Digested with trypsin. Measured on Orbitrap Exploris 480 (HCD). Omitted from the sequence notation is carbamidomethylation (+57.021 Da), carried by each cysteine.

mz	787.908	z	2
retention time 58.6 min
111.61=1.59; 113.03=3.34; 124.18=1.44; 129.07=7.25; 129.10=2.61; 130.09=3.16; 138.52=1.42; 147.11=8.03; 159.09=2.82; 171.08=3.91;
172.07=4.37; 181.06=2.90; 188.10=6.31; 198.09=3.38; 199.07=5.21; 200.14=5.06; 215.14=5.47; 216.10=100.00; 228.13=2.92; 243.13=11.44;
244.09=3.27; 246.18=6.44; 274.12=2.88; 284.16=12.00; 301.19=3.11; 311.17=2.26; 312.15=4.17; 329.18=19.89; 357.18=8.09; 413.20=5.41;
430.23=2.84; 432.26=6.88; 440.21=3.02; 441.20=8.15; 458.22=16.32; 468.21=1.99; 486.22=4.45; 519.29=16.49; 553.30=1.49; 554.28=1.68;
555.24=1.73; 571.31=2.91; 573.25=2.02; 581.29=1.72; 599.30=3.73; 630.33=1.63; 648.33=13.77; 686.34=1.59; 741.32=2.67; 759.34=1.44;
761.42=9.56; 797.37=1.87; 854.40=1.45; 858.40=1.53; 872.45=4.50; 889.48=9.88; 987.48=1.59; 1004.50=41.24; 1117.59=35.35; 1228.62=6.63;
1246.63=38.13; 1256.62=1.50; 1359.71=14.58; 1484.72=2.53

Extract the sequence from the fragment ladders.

The 2+ precursor at m/z 787.908 corresponds to a neutral mass of 1573.801 Da.

y series from the C-terminal end, starting value H2O + H+ (19.018):
y1 147.11: +128.09 = K
y2 246.18: +99.07 = V
y3 432.26: +186.08 = W
y4 519.29: +87.03 = S
y5 648.33: +129.04 = E
y6 761.42: +113.09 = L/I
y7 889.48: +128.06 = Q
y8 1004.50: +115.02 = D
y9 1117.59: +113.09 = L/I
y10 1246.63: +129.04 = E
y11 1359.71: +113.08 = L/I
The whole peptide (MH+) lies 215.10 above the last y ion, matching a gap consistent with N + T, or Q + S

The b series is read from the N-terminus and starts from a proton (1.007):
b2 216.10: +215.09 = a gap consistent with N + T, or Q + S
b3 329.18: +113.08 = L/I
b4 458.22: +129.04 = E
b5 571.31: +113.09 = L/I
b6 686.34: +115.03 = D

That gives [gap 215.09]LELDQLESWVK; these steps do not settle the rest. Each L may be isoleucine.

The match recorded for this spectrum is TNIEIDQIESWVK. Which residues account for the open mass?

The gap of 215.09 is TN, calculated 215.091.
Whole peptide: calculated 1573.799 Da, measured 1573.801.

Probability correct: 0.99
Peaks accounted for: 129.10 = y1-18, 130.09 = y1-17, 147.11 = y1, 159.09 = imm W, 188.10 = a2, 198.09 = b2-18, 199.07 = b2-17, 200.14 = internal NI-28, 215.14 = internal IE-28, 216.10 = b2, 228.13 = internal NI, 243.13 = internal IE, 244.09 = internal DQ, 246.18 = y2, 274.12 = internal SW, 301.19 = a3, 311.17 = b3-18, 312.15 = b3-17, 329.18 = b3, 357.18 = internal NIE, 430.23 = a4, 432.26 = y3, 440.21 = b4-18, 441.20 = b4-17, 458.22 = b4, 486.22 = internal EIDQ, 519.29 = y4, 553.30 = b5-18, 554.28 = b5-17, 571.31 = b5, 630.33 = y5-18, 648.33 = y5, 686.34 = b6, 761.42 = y6, 797.37 = b7-17, 872.45 = y7-17, 889.48 = y7, 987.48 = y8-17, 1004.50 = y8, 1117.59 = y9, 1228.62 = y10-18, 1246.63 = y10, 1359.71 = y11